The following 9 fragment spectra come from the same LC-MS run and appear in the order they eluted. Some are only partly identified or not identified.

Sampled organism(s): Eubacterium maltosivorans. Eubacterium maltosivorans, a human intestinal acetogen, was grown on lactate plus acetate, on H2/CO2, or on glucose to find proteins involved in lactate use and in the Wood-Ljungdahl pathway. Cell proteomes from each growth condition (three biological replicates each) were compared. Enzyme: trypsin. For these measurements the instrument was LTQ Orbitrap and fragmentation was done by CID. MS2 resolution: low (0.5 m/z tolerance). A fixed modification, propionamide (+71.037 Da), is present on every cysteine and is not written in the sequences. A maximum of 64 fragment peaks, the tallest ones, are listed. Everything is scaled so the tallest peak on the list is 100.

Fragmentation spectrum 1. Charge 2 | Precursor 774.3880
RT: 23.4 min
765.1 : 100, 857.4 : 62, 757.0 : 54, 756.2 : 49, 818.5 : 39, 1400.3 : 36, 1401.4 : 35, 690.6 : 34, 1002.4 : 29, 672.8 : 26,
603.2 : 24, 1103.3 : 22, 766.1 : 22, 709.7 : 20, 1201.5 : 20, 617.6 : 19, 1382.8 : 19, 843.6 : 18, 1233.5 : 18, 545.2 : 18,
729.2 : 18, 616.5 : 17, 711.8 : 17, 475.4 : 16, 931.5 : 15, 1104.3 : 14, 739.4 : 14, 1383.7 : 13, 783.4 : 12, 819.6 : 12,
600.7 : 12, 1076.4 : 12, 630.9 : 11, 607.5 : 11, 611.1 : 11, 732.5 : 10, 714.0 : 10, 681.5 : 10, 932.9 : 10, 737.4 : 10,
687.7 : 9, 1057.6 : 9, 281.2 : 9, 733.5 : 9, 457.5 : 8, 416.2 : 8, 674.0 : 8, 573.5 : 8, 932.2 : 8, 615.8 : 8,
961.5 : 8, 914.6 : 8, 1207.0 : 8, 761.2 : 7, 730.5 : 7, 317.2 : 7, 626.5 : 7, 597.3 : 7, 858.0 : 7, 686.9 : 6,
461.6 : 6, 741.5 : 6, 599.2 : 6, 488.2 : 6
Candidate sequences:
* ADQETALQSQQSIK selected as M+1 | 99%
Backbone bonds with an ion: 8 of 13
Marked peaks:
765.1 p-H2O++
857.4 b8
818.5 y7
1400.3 b13
1401.4 b13 13C
690.6 y6
1002.4 y9
603.2 y5
1103.3 y10
545.2 b5
729.2 b7
475.4 y4
931.5 y8
1104.3 y10 13C
819.6 y7 13C
416.2 a4
914.6 y8-NH3
599.2 b6-NH3

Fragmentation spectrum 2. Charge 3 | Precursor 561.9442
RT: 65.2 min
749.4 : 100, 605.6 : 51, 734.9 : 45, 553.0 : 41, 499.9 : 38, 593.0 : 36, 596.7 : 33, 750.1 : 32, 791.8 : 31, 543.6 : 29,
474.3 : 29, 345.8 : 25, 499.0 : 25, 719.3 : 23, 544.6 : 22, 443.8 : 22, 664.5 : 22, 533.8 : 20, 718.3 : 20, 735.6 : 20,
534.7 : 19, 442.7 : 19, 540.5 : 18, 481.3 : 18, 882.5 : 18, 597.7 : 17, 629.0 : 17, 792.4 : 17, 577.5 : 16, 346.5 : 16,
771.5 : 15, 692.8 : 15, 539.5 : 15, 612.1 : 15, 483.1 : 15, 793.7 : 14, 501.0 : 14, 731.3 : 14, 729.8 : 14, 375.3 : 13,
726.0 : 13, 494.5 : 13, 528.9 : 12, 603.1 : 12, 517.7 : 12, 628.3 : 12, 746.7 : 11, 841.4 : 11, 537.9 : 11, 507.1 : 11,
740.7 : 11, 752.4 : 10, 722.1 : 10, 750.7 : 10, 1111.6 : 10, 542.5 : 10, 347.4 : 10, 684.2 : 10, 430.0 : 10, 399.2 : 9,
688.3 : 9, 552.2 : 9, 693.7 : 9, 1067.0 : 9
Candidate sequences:
* TIEEMYGKDAAEAVR selected as M+1 | 50%
* something else | 50%
Marked peaks:
749.4 b6-H2O
605.6 b11++ or y11++
734.9 y13++
791.8 y14++
474.3 y4
540.5 y10++
731.3 y7

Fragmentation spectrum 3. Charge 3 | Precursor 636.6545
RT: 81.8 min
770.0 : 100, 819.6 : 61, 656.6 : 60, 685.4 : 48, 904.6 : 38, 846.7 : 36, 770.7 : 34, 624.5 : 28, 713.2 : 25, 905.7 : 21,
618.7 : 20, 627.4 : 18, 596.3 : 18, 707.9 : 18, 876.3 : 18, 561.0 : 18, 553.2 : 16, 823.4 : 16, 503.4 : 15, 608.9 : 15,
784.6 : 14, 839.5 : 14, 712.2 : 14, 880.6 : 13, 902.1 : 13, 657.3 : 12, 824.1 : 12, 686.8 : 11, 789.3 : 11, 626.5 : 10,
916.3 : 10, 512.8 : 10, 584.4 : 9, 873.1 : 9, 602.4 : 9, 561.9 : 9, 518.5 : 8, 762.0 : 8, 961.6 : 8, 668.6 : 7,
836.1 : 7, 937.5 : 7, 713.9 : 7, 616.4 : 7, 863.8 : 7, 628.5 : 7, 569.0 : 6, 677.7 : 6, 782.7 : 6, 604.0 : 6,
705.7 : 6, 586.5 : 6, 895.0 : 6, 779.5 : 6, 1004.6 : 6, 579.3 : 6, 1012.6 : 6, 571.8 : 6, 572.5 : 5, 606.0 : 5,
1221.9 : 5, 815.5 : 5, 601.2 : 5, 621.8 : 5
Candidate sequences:
* VGLVNIGSEEEKGSMMVK selected as M+1 | 95%
Backbone bonds with an ion: 6 of 17
Marked peaks:
770.0 y14++
819.6 y15++
656.6 y12++ or b13++
904.6 y17++
713.2 y13++
596.3 b6
876.3 y16++
584.4 y10++ or y16+++
579.3 b6-NH3

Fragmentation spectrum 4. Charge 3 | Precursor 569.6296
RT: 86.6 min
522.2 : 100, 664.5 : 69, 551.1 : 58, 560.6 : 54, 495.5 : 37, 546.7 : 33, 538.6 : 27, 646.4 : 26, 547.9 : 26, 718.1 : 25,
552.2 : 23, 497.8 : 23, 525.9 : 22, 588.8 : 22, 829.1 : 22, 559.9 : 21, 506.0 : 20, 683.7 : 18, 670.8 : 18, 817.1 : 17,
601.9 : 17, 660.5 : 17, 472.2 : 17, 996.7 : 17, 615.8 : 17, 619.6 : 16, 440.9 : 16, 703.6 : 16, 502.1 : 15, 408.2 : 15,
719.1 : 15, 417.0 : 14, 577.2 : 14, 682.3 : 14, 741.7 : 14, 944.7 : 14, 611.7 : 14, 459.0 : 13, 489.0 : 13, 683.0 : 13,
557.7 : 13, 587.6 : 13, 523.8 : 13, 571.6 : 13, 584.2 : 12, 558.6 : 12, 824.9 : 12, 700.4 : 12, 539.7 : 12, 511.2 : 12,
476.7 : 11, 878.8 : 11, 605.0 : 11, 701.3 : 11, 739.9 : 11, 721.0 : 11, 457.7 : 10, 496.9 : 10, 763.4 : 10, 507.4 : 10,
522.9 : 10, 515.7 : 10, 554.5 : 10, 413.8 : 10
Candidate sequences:
* ELRN[+0.9840]GFPEVIYSPGK | 90%
Backbone bonds with an ion: 6 of 14
Marked peaks:
522.2 b9++
664.5 y6
551.1 y5
495.5 y9++
718.1 b6
552.2 y5 13C
660.5 b11++
408.2 b7++
719.1 b6 13C
763.4 y7

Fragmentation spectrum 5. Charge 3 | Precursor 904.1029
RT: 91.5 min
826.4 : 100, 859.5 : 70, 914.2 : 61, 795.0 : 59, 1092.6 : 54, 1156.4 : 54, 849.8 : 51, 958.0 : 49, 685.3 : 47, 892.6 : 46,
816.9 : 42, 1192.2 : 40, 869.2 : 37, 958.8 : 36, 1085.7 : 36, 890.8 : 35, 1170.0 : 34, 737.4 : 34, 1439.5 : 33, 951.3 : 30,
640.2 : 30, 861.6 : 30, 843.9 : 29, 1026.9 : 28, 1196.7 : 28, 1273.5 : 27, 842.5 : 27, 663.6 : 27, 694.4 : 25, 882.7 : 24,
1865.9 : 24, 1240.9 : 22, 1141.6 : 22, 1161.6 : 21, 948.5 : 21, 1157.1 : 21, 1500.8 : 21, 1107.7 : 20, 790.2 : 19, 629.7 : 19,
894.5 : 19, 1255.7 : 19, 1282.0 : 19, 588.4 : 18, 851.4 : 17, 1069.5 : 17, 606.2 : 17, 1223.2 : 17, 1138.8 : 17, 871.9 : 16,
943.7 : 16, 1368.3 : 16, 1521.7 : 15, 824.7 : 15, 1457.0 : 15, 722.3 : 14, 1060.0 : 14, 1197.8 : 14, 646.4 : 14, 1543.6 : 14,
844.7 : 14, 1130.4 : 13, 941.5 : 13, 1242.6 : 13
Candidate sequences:
* YAYEMHIDTDEANAAGLKNNDILK selected as M+1 | 75%
* YAYEMHIDTDEAN[+0.9840]AAGLKNNDILK | 10%
The 1 Da shift has two readings: isotope or deamidation.
Marked peaks (best match):
1156.4 y21++ or y11
849.8 y23+++
958.0 y18++
1085.7 y10
1439.5 b12
640.2 b5-H2O
843.9 y16++
1026.9 y19++
1865.9 b17
1282.0 b23++
1368.3 b11

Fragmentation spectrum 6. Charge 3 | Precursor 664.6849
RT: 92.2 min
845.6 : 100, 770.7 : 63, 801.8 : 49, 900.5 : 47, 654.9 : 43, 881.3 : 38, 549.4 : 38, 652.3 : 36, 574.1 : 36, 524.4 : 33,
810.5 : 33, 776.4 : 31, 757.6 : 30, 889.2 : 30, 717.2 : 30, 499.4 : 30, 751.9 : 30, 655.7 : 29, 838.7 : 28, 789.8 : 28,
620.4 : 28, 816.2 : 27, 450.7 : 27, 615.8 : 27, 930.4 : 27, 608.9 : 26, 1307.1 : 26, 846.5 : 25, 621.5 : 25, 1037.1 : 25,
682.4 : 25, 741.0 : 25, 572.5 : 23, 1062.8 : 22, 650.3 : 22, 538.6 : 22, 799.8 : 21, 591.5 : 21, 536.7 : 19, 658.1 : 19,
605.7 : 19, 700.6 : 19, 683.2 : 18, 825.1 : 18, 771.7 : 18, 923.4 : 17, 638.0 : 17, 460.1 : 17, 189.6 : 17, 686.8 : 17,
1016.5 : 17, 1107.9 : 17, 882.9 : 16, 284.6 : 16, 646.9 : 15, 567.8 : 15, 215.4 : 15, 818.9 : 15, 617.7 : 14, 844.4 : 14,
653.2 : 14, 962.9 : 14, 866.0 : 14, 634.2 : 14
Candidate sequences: no peptide assigned

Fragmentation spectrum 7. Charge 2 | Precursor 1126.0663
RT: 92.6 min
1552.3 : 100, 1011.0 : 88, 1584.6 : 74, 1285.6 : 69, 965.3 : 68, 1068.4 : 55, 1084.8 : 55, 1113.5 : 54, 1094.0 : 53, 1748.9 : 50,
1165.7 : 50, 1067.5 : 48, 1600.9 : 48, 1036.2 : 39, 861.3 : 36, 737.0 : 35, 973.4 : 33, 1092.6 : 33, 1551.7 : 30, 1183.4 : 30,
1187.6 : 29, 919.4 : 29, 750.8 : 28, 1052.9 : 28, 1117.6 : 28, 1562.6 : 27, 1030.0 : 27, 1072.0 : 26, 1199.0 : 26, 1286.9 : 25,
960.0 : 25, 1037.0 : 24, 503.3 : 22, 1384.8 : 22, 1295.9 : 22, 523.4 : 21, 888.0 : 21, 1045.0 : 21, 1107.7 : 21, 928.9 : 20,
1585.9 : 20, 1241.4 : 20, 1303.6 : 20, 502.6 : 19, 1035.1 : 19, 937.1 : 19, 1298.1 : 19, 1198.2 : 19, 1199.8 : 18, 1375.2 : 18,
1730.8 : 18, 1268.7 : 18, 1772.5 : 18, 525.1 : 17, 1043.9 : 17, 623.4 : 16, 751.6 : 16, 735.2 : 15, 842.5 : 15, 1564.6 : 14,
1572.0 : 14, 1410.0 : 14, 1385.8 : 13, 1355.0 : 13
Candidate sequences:
* DATGAHITVVSMGPPQADDVLR selected as M+1 | 90%
Backbone bonds with an ion: 7 of 21
Marked peaks:
1584.6 y15
1285.6 y12
965.3 b10
1068.4 y21++
1748.9 b18
1067.5 y10
1183.4 b12
1562.6 b16
1384.8 y13
1730.8 b18-H2O
525.1 a6
1385.8 y13 13C

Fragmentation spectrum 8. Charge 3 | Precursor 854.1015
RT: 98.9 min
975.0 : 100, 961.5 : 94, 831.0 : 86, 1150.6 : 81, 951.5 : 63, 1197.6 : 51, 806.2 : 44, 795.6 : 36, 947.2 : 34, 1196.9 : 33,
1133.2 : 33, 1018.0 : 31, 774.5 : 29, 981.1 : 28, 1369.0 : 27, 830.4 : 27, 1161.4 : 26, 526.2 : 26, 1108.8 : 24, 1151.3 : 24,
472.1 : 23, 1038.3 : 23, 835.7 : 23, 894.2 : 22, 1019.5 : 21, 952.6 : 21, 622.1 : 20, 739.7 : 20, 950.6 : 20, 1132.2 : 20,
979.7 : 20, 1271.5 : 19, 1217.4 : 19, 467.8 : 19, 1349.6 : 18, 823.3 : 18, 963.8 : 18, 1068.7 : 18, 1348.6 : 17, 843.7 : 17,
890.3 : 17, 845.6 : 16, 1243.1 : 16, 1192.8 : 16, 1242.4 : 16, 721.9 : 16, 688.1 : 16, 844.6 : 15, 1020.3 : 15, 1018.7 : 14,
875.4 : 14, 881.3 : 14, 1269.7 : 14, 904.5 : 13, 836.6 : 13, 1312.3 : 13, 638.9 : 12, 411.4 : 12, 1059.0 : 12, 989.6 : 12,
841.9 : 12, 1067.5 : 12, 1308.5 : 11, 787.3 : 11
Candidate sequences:
* APAGNDLPTIVYGVNEETLTKDDK | 90%
Backbone bonds with an ion: 8 of 23
Marked peaks:
961.5 y17++
1150.6 b22++
806.2 y14++
1196.9 y22++
1018.0 y18++
1161.4 y21++
526.2 b6
950.6 b10
1349.6 y12 13C
1348.6 y12
1269.7 b13

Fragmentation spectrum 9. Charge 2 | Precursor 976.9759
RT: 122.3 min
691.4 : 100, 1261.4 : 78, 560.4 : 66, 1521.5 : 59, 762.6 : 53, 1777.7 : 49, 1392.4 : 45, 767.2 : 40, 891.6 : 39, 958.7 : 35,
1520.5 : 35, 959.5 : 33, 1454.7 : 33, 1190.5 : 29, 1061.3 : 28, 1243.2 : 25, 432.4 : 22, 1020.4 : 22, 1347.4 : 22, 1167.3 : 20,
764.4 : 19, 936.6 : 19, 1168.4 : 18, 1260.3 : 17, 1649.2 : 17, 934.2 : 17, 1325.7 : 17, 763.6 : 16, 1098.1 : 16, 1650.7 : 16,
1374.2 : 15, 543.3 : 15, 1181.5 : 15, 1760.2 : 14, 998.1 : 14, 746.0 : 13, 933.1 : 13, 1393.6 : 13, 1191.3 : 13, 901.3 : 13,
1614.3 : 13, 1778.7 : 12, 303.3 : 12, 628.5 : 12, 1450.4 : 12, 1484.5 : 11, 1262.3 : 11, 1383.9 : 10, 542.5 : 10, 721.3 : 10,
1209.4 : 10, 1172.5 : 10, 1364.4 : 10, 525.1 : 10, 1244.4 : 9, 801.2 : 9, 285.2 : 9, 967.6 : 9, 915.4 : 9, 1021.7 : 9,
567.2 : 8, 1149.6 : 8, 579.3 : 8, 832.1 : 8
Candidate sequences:
* GLTLIASEFEEAMQEQR selected as M+1 | 99%
Backbone bonds with an ion: 10 of 16
Marked peaks:
691.4 y5
1261.4 b12
560.4 y4
762.6 y6
1777.7 b16
1392.4 b13
767.2 b8-H2O
891.6 y15++ or y7
1520.5 b14
1454.7 y12
1190.5 b11
1061.3 b10
432.4 y3
1020.4 y8
1167.3 y9
1168.4 y9 13C
763.6 y6 13C
1393.6 b13 13C
1191.3 b11 13C
1778.7 b16 13C
303.3 y2
1262.3 b12 13C
1172.5 b11-H2O
285.2 y2-H2O
967.6 p-H2O++
832.1 y14-H2O++